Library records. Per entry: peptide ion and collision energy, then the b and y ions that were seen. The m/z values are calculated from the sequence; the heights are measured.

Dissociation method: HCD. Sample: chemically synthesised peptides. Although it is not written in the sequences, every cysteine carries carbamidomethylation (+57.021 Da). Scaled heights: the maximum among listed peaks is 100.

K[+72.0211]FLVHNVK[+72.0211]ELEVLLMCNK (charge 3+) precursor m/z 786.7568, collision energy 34
m/z 147.1128 h 14 ann y1
m/z 261.1557 h 37 ann y2
m/z 348.1918 h 22 ann b2
m/z 406.2267 h 13 ann b6 2+
m/z 455.7609 h 4 ann b7 2+
m/z 461.2758 h 23 ann b3
m/z 555.8190 h 52 ann b8 2+
m/z 560.3442 h 6 ann b4
m/z 620.3402 h 100 ann b9 2+
m/z 676.8823 h 19 ann b10 2+
m/z 697.4032 h 20 ann b5
m/z 741.4036 h 15 ann b11 2+
m/z 811.4461 h 39 ann b6
m/z 877.4634 h 5 ann y7
m/z 910.5145 h 94 ann b7
m/z 1110.6306 h 36 ann b8
m/z 1119.5901 h 4 ann y9
m/z 1239.6732 h 58 ann b9
m/z 1352.7572 h 10 ann b10
m/z 1481.7998 h 9 ann b11

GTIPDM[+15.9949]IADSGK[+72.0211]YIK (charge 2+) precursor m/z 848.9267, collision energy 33
m/z 147.1128 h 26 ann y1
m/z 159.0764 h 4 ann b2
m/z 260.1969 h 17 ann y2
m/z 423.2602 h 17 ann y3
m/z 607.3103 h 5 ann y10 2+
m/z 623.3763 h 5 ann y4
m/z 680.3978 h 10 ann y5
m/z 713.3502 h 59 ann y12 2+
m/z 767.4298 h 50 ann y6
m/z 769.8922 h 5 ann y13 2+
m/z 882.4567 h 47 ann y7
m/z 953.4938 h 100 ann y8
m/z 1066.5779 h 39 ann y9
m/z 1213.6133 h 13 ann y10
m/z 1328.6403 h 18 ann y11
m/z 1425.6930 h 30 ann y12

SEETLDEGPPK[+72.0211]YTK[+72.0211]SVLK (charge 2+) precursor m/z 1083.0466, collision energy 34
m/z 147.1128 h 12 ann y1
m/z 217.0819 h 91 ann b2
m/z 260.1969 h 23 ann y2
m/z 346.1245 h 44 ann b3
m/z 359.2653 h 4 ann y3
m/z 446.2973 h 23 ann y4
m/z 447.1722 h 31 ann b4
m/z 560.2562 h 5 ann b5
m/z 604.3503 h 5 ann y9 2+
m/z 646.4134 h 22 ann y5
m/z 652.8766 h 29 ann y10 2+
m/z 747.4611 h 39 ann y6
m/z 910.5244 h 34 ann y7
m/z 1110.6405 h 11 ann y8
m/z 1207.6932 h 32 ann y9
m/z 1304.7460 h 100 ann y10
m/z 1361.7675 h 59 ann y11
m/z 1490.8101 h 16 ann y12
m/z 1605.8370 h 25 ann y13
m/z 1718.9211 h 4 ann y14

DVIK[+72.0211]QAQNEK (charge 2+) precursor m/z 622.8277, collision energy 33
m/z 147.1128 h 31 ann y1
m/z 215.1026 h 62 ann b2
m/z 276.1554 h 7 ann y2
m/z 328.1867 h 11 ann b3
m/z 390.1983 h 25 ann y3
m/z 459.2380 h 18 ann y7 2+
m/z 515.7800 h 17 ann y8 2+
m/z 518.2569 h 19 ann y4
m/z 528.3028 h 5 ann b4
m/z 589.2940 h 63 ann y5
m/z 717.3526 h 74 ann y6
m/z 727.3985 h 3 ann b6
m/z 917.4687 h 100 ann y7
m/z 1030.5527 h 40 ann y8

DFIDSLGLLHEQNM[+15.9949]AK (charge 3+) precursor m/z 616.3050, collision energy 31
m/z 147.1128 h 15 ann y1
m/z 218.1499 h 16 ann y2
m/z 263.1026 h 100 ann b2
m/z 365.1853 h 4 ann y3
m/z 376.1867 h 5 ann b3
m/z 437.1978 h 12 ann y7 2+
m/z 479.2282 h 8 ann y4
m/z 491.2137 h 3 ann b4
m/z 493.7398 h 12 ann y8 2+
m/z 550.2819 h 6 ann y9 2+
m/z 578.2457 h 2 ann b5
m/z 578.7926 h 20 ann y10 2+
m/z 607.2868 h 13 ann y5
m/z 635.3347 h 11 ann y11 2+
m/z 678.8506 h 33 ann y12 2+
m/z 736.3641 h 85 ann y13 2+
m/z 741.8648 h 1 ann b13 2+
m/z 792.9061 h 37 ann y14 2+
m/z 861.4352 h 1 ann b8
m/z 866.4404 h 1 ann y15 2+
m/z 873.3883 h 33 ann y7
m/z 986.4724 h 16 ann y8
m/z 1099.5564 h 2 ann y9
m/z 1156.5779 h 9 ann y10
m/z 1269.6620 h 1 ann y11
m/z 1356.6940 h 1 ann y12

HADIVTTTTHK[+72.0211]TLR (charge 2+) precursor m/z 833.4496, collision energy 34
m/z 175.1190 h 98 ann y1
m/z 209.1033 h 75 ann b2
m/z 324.1302 h 87 ann b3
m/z 437.2143 h 35 ann b4
m/z 536.2827 h 26 ann b5
m/z 928.5211 h 66 ann y7
m/z 1130.6165 h 100 ann y9
m/z 1229.6848 h 97 ann y10
m/z 1342.7689 h 41 ann y11
m/z 1457.7958 h 92 ann y12

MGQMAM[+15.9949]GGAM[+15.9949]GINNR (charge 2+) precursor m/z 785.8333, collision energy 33
m/z 175.1190 h 17 ann y1
m/z 189.0692 h 8 ann b2
m/z 289.1619 h 10 ann y2
m/z 317.1278 h 100 ann b3
m/z 403.2048 h 34 ann y3
m/z 448.1683 h 8 ann b4
m/z 453.2165 h 2 ann y9 2+
m/z 516.2889 h 4 ann y4
m/z 519.2054 h 10 ann b5
m/z 526.7343 h 4 ann y10 2+
m/z 562.2528 h 4 ann y11 2+
m/z 573.3104 h 35 ann y5
m/z 627.7730 h 2 ann y12 2+
m/z 666.2408 h 3 ann b6
m/z 720.3458 h 15 ann y6
m/z 791.3829 h 11 ann y7
m/z 848.4043 h 18 ann y8
m/z 851.3209 h 2 ann b9
m/z 905.4258 h 75 ann y9
m/z 1052.4612 h 32 ann y10
m/z 1123.4983 h 32 ann y11
m/z 1254.5388 h 12 ann y12

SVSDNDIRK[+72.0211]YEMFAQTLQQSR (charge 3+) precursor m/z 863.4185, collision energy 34
m/z 175.1190 h 100 ann y1
m/z 187.1077 h 46 ann b2
m/z 262.1510 h 24 ann y2
m/z 390.2096 h 31 ann y3
m/z 518.2681 h 60 ann y4
m/z 631.3522 h 45 ann y5
m/z 732.3999 h 85 ann y6
m/z 860.4584 h 89 ann y7
m/z 931.4955 h 77 ann y8
m/z 1078.5640 h 59 ann y9
m/z 1201.5739 h 86 ann y19 2+
m/z 1379.6438 h 31 ann b11
m/z 1510.6842 h 33 ann b12

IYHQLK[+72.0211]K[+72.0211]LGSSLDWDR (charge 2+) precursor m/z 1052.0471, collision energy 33
m/z 175.1190 h 85 ann y1
m/z 290.1459 h 7 ann y2
m/z 414.2136 h 87 ann b3
m/z 476.2252 h 85 ann y3
m/z 542.2722 h 69 ann b4
m/z 591.2521 h 16 ann y4
m/z 655.3562 h 36 ann b5
m/z 791.3682 h 13 ann y6
m/z 855.4723 h 46 ann b6
m/z 878.4003 h 19 ann y7
m/z 913.9734 h 39 ann y14 2+
m/z 935.4218 h 100 ann y8
m/z 995.5051 h 8 ann y15 2+
m/z 1048.5059 h 84 ann y9
m/z 1055.5884 h 35 ann b7
m/z 1168.6725 h 16 ann b8
m/z 1248.6219 h 85 ann y10
m/z 1448.7380 h 67 ann y11
m/z 1561.8220 h 73 ann y12
m/z 1689.8806 h 52 ann y13
m/z 1826.9396 h 7 ann y14

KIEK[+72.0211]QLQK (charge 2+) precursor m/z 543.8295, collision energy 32
m/z 147.1128 h 90 ann y1
m/z 242.1863 h 10 ann b2
m/z 275.1714 h 23 ann y2
m/z 350.2054 h 16 ann b5 2+
m/z 371.2289 h 26 ann b3
m/z 388.2554 h 16 ann y3
m/z 516.3140 h 12 ann y4
m/z 699.4036 h 23 ann b5
m/z 716.4301 h 26 ann y5
m/z 812.4876 h 34 ann b6
m/z 845.4727 h 80 ann y6
m/z 940.5462 h 22 ann b7
m/z 958.5568 h 100 ann y7

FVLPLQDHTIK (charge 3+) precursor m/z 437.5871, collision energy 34
m/z 147.1128 h 53 ann y1
m/z 247.1441 h 89 ann b2
m/z 260.1969 h 22 ann y2
m/z 360.2282 h 6 ann b3
m/z 361.2445 h 28 ann y3
m/z 427.7402 h 14 ann y7 2+
m/z 476.2665 h 100 ann y8 2+
m/z 498.3035 h 49 ann y4
m/z 613.3304 h 32 ann y5
m/z 741.3890 h 87 ann y6
m/z 854.4730 h 84 ann y7
m/z 951.5258 h 52 ann y8

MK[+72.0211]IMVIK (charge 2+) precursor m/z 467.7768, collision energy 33
m/z 147.1128 h 100 ann y1
m/z 260.1969 h 72 ann y2
m/z 332.1638 h 71 ann b2
m/z 338.1820 h 4 ann b5 2+
m/z 359.2653 h 29 ann y3
m/z 402.2566 h 3 ann y6 2+
m/z 445.2479 h 97 ann b3
m/z 490.3058 h 42 ann y4
m/z 576.2884 h 25 ann b4
m/z 603.3898 h 80 ann y5
m/z 675.3568 h 8 ann b5
m/z 788.4409 h 6 ann b6
m/z 803.5059 h 59 ann y6

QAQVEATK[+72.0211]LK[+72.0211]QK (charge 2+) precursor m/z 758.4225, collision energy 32
m/z 147.1128 h 22 ann y1
m/z 200.1030 h 43 ann b2
m/z 275.1714 h 16 ann y2
m/z 328.1616 h 57 ann b3
m/z 427.2299 h 12 ann b4
m/z 475.2875 h 58 ann y3
m/z 545.3112 h 1 ann y8 2+
m/z 556.2725 h 6 ann b5
m/z 588.3715 h 41 ann y4
m/z 627.3097 h 6 ann b6
m/z 694.3932 h 1 ann y11 2+
m/z 788.4876 h 20 ann y5
m/z 889.5353 h 40 ann y6
m/z 928.4734 h 6 ann b8
m/z 960.5724 h 59 ann y7
m/z 1089.6150 h 100 ann y8
m/z 1188.6835 h 36 ann y9
m/z 1316.7421 h 31 ann y10
m/z 1387.7792 h 5 ann y11

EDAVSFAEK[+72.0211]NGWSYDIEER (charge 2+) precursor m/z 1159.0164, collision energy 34
m/z 175.1190 h 98 ann y1
m/z 245.0768 h 50 ann b2
m/z 304.1616 h 44 ann y2
m/z 316.1139 h 78 ann b3
m/z 433.2041 h 30 ann y3
m/z 546.2882 h 100 ann y4
m/z 661.3151 h 57 ann y5
m/z 824.3785 h 44 ann y6
m/z 911.4105 h 81 ann y7
m/z 1154.5112 h 85 ann y9
m/z 1268.5542 h 88 ann y10
m/z 1468.6703 h 47 ann y11
m/z 1597.7129 h 45 ann y12